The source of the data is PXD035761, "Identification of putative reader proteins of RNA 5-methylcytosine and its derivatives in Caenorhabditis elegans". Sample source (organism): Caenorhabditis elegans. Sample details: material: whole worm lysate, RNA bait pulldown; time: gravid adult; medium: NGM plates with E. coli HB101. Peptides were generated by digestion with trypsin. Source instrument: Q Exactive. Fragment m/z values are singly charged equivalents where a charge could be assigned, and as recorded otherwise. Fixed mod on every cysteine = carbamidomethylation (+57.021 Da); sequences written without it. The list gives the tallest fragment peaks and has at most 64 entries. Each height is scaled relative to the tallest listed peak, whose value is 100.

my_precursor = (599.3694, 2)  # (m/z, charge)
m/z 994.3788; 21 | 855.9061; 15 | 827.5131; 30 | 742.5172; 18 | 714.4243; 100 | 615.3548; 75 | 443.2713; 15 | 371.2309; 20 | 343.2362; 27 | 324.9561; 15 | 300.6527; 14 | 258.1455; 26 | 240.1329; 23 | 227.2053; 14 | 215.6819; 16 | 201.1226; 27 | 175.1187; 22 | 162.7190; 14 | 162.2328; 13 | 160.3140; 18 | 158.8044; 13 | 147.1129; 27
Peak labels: 175.1187 y1, 201.1226 b2, 240.1329 b3-H2O, 258.1455 b3, 343.2362 a4, 371.2309 b4, 615.3548 y6, 714.4243 y7, 827.5131 y8
Proposed sequence: ISGIIVAAAQVR
Posterior probability: 99%
Mods: none
Molecular formula: C53H96N16O15
Explained intensity: 62%
Backbone bonds with an ion: 6 of 11
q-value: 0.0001
From protein: DNA replication licensing factor mcm-5 (mcm-5, Q21902)
Residues: 151-162
Species: Caenorhabditis elegans
Residues whose order the peaks leave open: I1-S2, A7-V11